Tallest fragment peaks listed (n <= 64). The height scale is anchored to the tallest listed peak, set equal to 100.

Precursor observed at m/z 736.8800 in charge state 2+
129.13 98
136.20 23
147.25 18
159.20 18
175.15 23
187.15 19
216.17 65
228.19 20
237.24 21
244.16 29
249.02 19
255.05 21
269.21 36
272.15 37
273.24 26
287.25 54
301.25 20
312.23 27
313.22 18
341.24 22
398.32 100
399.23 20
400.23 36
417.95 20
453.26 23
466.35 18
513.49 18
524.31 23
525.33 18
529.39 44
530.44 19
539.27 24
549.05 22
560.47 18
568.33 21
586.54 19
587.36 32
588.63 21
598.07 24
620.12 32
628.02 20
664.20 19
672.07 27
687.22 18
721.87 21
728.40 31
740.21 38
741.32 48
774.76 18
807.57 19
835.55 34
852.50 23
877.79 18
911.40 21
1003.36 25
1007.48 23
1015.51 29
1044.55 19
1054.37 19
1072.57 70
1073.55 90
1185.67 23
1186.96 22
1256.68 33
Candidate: TGLPTVPSSAYSHR
Match probability: 90%
Modifications: none
Molecular formula: C64H101N19O21
Share of listed intensity explained: 13%
Bond coverage: 7 of 13
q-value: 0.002
Protein match: Centrosome-associated protein ALMS1 (ALMS1, Q8TCU4)
Location: 801-814
Residues the ladder does not order: T1-G2, P4-T5, V6-P7, S8-A10, Y11-S12
Ion assignments:
129.13 98 n/a
136.20 23 imm(Y)
147.25 18 n/a
159.20 18 b2
175.15 23 y1
187.15 19 n/a
216.17 65 n/a
228.19 20 n/a
237.24 21 n/a
244.16 29 a3
249.02 19 n/a
255.05 21 n/a
269.21 36 n/a
272.15 37 b3
273.24 26 n/a
287.25 54 n/a
301.25 20 n/a
312.23 27 y2
313.22 18 n/a
341.24 22 a4
398.32 100 n/a
399.23 20 n/a
400.23 36 n/a
417.95 20 n/a
453.26 23 n/a
466.35 18 n/a
513.49 18 n/a
524.31 23 n/a
525.33 18 n/a
529.39 44 n/a
530.44 19 n/a
539.27 24 n/a
549.05 22 n/a
560.47 18 n/a
568.33 21 n/a
586.54 19 n/a
587.36 32 n/a
588.63 21 n/a
598.07 24 n/a
620.12 32 n/a
628.02 20 n/a
664.20 19 n/a
672.07 27 n/a
687.22 18 n/a
721.87 21 n/a
728.40 31 n/a
740.21 38 n/a
741.32 48 n/a
774.76 18 n/a
807.57 19 y7
835.55 34 n/a
852.50 23 n/a
877.79 18 n/a
911.40 21 b10
1003.36 25 y9
1007.48 23 n/a
1015.51 29 n/a
1044.55 19 n/a
1054.37 19 n/a
1072.57 70 n/a
1073.55 90 n/a
1185.67 23 n/a
1186.96 22 n/a
1256.68 33 n/a

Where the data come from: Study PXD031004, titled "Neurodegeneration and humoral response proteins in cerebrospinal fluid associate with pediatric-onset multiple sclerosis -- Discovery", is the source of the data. Taxon: Homo sapiens. Conditions of this sample: material: cerebrospinal fluid; time: first demyelinating attack. Cleavage enzyme: trypsin. The instrument in this experiment was Orbitrap Fusion. Fragment m/z values are accurate only to about 0.5.